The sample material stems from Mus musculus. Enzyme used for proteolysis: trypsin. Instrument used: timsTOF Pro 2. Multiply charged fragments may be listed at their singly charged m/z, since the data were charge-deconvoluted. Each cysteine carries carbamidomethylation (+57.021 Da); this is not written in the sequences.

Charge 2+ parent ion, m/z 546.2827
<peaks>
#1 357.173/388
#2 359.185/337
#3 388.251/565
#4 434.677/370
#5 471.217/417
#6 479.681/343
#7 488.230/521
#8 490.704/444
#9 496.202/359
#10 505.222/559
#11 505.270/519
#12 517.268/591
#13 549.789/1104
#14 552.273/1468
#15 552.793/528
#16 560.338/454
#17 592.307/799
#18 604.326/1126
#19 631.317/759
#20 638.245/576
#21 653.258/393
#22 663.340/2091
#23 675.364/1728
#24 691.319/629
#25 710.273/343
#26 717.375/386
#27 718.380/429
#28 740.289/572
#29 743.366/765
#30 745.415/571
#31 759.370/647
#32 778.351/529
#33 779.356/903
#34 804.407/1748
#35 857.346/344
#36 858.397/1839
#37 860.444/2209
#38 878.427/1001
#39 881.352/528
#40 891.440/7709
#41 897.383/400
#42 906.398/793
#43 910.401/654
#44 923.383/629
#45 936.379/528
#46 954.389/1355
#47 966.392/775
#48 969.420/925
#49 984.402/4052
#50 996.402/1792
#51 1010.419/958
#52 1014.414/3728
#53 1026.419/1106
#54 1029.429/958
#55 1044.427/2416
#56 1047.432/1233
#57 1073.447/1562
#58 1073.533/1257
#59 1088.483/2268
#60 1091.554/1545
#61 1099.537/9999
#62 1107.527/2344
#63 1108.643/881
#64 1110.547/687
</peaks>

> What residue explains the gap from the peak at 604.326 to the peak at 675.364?
The peaks are 71.038 apart, matching alanine (A) with residue mass 71.037.

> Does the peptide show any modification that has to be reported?
No reportable modification.

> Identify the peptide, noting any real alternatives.
TVSEASELQK (0.99)

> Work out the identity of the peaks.
y3+ +LQK 388.251, y5+ +SE 604.326, y6+ +A 675.364, y7+ +E 804.407, y8+ +S 891.440, b5+ 488.230, precursor+ 1091.554